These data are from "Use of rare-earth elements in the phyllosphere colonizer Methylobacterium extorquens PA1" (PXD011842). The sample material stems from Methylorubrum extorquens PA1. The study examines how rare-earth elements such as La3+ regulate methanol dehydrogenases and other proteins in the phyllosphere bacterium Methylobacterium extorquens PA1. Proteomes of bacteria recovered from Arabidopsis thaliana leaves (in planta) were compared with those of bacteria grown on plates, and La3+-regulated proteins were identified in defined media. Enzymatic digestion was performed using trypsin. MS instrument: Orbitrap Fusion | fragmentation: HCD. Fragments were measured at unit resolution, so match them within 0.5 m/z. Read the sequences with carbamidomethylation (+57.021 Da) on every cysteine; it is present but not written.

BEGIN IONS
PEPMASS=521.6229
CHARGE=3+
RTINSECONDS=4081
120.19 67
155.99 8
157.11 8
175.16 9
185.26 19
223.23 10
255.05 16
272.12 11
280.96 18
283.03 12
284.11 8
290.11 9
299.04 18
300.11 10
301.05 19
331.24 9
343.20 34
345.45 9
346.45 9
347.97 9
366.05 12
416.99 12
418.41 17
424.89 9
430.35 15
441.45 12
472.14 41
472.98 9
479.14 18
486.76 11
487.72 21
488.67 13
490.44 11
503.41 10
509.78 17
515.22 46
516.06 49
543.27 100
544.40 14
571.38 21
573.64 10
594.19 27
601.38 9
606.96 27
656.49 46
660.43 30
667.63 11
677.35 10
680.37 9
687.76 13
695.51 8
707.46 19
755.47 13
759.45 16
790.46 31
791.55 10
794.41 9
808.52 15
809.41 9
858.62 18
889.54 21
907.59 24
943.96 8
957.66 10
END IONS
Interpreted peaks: {"y1-H2O": 157.11, "y1": 175.16, "y2": 272.12, "y3": 343.20, "b3": 366.05, "y4": 472.14, "y4 13C": 472.98, "b4": 479.14, "y5": 543.27, "y5 13C": 544.40, "b5": 594.19, "y6": 656.49, "b6": 707.46, "y7": 755.47, "b7": 808.52, "b7 13C": 809.41, "b8": 907.59}
Peptide candidates: {"IDHLDITVLAEAPR": "very high, 99%"}
Modifications: none
Formula: C69H115N19O22
Monoisotopic mass: 1561.8464 Da
Precursor error: +0.3 ppm
Explained intensity: 35%
Bonds covered: 11 of 13
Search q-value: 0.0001
Source protein: Bifunctional enzyme IspD/IspF (ispDF, A0AAX3WBI1)
Protein positions: 361-374
Neutral mass: 1561.847 Da
Order not fixed by the main ion series: I1-H3